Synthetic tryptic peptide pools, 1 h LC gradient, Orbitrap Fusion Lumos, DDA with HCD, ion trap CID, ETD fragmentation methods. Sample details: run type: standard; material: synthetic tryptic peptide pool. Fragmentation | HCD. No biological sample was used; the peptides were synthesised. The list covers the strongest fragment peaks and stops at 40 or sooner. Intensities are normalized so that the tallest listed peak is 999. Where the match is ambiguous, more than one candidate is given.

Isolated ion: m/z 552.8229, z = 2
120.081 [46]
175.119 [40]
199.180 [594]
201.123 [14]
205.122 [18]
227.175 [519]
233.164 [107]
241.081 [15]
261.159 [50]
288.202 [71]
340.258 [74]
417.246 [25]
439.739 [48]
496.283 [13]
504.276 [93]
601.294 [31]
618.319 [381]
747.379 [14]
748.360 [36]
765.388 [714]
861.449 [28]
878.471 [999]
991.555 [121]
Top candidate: LLLFNSELR (99%)
PTMs: none
Formula: C51H85N13O14
Theoretical neutral mass: 1103.6339 Da
Mass error: -2.4 ppm
Backbone bonds with an ion: 8 of 8
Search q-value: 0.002
Observed mass: 1103.631 Da
Termini: one end was not made by the enzyme
Explained peaks: 120.081 is immonium F, 175.119 is y1, 199.180 is a2, 227.175 is b2, 233.164 is int LF-CO, 261.159 is int LF, 288.202 is y2, 340.258 is b3, 417.246 is y3, 439.739 is y7(2+), 496.283 is y8(2+), 504.276 is y4, 601.294 is y5-NH3, 618.319 is y5, 747.379 is y6-H2O, 748.360 is y6-NH3, 765.388 is y6, 861.449 is y7-NH3, 878.471 is y7, 991.555 is y8